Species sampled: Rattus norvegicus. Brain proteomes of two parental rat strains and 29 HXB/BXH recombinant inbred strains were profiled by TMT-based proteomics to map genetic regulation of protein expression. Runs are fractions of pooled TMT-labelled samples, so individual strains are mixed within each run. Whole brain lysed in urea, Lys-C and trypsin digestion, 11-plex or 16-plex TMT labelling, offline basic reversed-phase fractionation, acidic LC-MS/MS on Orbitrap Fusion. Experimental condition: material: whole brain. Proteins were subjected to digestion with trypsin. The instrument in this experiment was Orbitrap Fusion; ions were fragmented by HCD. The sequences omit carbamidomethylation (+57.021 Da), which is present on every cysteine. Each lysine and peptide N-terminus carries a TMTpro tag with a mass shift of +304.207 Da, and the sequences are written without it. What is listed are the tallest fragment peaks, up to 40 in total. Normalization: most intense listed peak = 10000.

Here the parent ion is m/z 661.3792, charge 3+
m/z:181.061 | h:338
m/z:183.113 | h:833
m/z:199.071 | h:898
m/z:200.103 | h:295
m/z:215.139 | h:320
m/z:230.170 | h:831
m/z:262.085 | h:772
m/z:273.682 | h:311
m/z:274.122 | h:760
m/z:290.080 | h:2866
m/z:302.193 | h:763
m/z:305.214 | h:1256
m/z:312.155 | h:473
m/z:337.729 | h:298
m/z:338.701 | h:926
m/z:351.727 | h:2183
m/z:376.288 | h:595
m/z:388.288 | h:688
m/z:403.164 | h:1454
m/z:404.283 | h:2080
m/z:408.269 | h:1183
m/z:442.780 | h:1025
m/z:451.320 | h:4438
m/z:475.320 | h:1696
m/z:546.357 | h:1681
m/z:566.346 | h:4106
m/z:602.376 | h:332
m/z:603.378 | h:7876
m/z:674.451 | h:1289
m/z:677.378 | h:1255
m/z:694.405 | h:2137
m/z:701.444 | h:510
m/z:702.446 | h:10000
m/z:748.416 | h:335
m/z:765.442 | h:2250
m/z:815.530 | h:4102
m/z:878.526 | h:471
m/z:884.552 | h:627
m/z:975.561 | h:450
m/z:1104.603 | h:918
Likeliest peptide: VAAGVLCELAQDK, 99%
Molecular formula: C74[13C]14H150N18[15N]4O26S | Explained intensity: 82% | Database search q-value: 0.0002 | Measured neutral mass: 1981.116 Da | Order taken from the database: none
Peak assignments: 200.103 is internal-AQ, 262.085 is internal-CE-CO, 274.122 is internal-LC, 290.080 is internal-CE, 305.214 is tag ion, 338.701 is y3-H2O 2+, 376.288 is a1, 403.164 is internal-LCE, 404.283 is b1, 451.320 is y1, 475.320 is b2, 546.357 is b3, 566.346 is y2, 603.378 is b4, 674.451 is a5, 677.378 is y3-NH3, 694.405 is y3, 702.446 is b5, 748.416 is y4-NH3, 765.442 is y4, 815.530 is b6, 878.526 is y5, 975.561 is b7, 1104.603 is b8